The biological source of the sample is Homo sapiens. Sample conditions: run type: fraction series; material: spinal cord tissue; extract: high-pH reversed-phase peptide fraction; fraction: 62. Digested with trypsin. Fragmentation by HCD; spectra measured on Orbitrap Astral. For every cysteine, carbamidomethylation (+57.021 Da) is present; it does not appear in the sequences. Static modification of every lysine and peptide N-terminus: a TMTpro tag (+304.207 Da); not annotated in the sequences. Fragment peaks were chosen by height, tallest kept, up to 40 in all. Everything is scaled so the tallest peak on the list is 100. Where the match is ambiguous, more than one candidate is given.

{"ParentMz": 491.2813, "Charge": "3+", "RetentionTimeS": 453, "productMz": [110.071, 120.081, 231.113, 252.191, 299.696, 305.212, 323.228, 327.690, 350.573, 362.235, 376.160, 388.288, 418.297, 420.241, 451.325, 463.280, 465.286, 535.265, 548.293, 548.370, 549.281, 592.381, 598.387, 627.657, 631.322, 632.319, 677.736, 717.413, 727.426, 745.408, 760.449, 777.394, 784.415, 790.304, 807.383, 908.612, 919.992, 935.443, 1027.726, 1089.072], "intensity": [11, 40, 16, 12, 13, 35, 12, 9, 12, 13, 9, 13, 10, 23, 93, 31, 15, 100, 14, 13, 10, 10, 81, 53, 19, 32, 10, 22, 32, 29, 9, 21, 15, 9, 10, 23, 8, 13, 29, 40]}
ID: DDPLEFK, 0.99
PTMs: only the fixed ones
Calculated monoisotopic mass: 1470.8215 Da
Bond coverage: 6 of 6
Source protein: Integrin alpha-V (ITGAV, P06756)
Protein positions: 113-119
Measured neutral mass: 1470.822 Da
Fragment assignments: {"y1+": 451.33, "y2+": 598.39, "y2++": 299.70, "y3+": 727.43, "b1+": 420.24, "b2+": 535.27, "b3+": 632.32, "b4+": 745.41, "a4+": 717.41, "imm F": 120.08, "tag ion": 305.21}